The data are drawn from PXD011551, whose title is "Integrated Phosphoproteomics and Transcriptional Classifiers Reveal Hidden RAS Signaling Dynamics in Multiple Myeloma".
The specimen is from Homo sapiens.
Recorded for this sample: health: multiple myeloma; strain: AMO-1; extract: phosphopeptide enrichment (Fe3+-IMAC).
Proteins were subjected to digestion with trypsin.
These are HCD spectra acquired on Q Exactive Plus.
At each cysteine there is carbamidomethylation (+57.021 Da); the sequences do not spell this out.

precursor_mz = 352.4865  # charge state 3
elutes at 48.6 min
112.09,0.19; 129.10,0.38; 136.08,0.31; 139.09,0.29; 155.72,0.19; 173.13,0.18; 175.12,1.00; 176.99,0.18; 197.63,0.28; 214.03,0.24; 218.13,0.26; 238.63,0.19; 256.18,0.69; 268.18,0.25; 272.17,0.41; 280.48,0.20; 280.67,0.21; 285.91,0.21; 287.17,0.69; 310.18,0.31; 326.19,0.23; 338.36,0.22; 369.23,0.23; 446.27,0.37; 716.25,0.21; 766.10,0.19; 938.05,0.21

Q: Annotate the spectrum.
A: imm(R-NH3) at 112.09 | y1 at 175.12 | b2 at 256.18 | y2 at 272.17 | y3 at 369.23

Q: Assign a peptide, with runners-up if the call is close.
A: RVS[+79.9663]PS[+79.9663]PPR
Match confidence: near certain, 98%

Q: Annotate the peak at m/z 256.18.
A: Ion b2 is the peak at m/z 256.18: the first 2 residues (RV), charge 1+.

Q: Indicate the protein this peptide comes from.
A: Zinc finger protein 318 (ZNF318, Q5VUA4), residues 77 to 84.